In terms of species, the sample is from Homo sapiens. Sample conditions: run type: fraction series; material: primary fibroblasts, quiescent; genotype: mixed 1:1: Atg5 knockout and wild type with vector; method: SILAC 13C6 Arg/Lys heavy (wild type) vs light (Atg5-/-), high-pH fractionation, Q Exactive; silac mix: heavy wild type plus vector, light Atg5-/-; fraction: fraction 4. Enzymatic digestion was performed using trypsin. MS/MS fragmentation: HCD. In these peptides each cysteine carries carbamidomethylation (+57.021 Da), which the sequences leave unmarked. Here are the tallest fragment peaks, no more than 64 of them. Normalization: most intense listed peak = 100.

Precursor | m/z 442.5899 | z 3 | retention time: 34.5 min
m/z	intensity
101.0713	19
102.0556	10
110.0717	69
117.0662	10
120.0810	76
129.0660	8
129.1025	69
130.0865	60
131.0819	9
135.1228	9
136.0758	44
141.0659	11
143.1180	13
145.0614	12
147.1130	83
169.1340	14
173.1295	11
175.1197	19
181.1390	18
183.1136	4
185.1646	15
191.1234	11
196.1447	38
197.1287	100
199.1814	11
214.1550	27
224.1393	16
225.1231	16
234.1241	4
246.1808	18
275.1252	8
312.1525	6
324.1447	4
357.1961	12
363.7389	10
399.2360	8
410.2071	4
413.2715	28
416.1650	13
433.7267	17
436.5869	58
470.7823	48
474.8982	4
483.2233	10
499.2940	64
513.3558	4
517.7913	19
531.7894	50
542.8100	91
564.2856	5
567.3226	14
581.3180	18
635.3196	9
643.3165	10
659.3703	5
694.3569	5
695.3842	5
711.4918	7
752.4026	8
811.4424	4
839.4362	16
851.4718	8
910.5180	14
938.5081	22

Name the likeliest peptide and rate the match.
QLSGN(deam)NIRPVVK [good] / QLSGNN(deam)IRPVVK [speculative]

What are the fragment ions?
int(PV) (197.1287), y10++ (542.8100), y1 (147.1130), y1-H2O (129.1025), y9++ (499.2940), y1-NH3 (130.0865), parent-H2O+++ (436.5869), b10-H2O++ (531.7894), y8++ (470.7823), y7++ (413.2715), a2 (214.1550), a1 (101.0713), b11-H2O++ (581.3180), y2 (246.1808), b8-H2O++ (433.7267), b2-H2O (224.1393), b2-NH3 (225.1231), int(PV-CO) (169.1340), int(SG) (145.0614), y3++ (173.1295), int(SG-CO) (117.0662), b5-H2O (483.2233), y6 (711.4918), b3-NH3 (312.1525)

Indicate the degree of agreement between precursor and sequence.
Theoretical m/z = 442.5894, thus error = +1.2 ppm.

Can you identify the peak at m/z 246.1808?
The ion y2 accounts for m/z 246.1808: the last 2 residues (VK), charge 1+.

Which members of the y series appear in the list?
y1, y2, y3, y6, y7, y8, y9 and y10.